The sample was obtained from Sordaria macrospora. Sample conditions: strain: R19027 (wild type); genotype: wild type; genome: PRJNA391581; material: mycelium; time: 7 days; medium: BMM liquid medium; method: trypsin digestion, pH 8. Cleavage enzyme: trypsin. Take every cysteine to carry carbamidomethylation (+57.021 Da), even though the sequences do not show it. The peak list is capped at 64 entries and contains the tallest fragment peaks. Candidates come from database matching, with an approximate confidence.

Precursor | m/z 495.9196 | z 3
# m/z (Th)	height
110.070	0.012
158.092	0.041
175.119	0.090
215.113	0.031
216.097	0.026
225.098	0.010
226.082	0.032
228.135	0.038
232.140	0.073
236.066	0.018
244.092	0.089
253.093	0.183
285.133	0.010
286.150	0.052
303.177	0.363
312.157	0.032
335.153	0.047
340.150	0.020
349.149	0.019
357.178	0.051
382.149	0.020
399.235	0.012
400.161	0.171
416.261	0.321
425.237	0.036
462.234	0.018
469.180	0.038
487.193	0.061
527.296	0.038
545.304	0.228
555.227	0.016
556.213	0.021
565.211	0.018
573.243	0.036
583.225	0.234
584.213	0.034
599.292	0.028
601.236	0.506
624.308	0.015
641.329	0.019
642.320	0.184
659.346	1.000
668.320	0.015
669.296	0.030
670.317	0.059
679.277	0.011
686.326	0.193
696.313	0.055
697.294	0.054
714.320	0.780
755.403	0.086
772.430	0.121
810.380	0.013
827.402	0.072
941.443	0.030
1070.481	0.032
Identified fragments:
ion	m/z
immonium H	110.070
y1-NH3	158.092
y1	175.119
y2-NH3	215.113
int(NE-CO)	216.097
a2	225.098
int(NE-H2O)	226.082
int(NI)	228.135
y2	232.140
int(NE)	244.092
b2	253.093
int(HF)	285.133
y3-NH3	286.150
y3	303.177
b6-NH3 2+	349.149
int(LNE)	357.178
b3-H2O	382.149
y4-NH3	399.235
b3	400.161
y4	416.261
int(FSNI)	462.234
b4-H2O	469.180
b4	487.193
y5-H2O	527.296
y5	545.304
a5	573.243
b5-H2O	583.225
b5-NH3	584.213
b5	601.236
y6-H2O	641.329
y6-NH3	642.320
y6	659.346
a6	686.326
b6-H2O	696.313
b6-NH3	697.294
b6	714.320
y7-NH3	755.403
y7	772.430
b7-NH3	810.380
b7	827.402
b8	941.443
b9	1070.481
Top hit: DHFSNILNEIAGR
Assignment confidence: 0.99
Chemical formula: C64H100N20O21 | Calculated mass: 1484.7372 Da | Error: -0.1 ppm | Matched intensity: 94% | Bonds covered: 11 of 12 | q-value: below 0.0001 | Observed mass: 1484.737 Da | Stretches of unproven order: D1-H2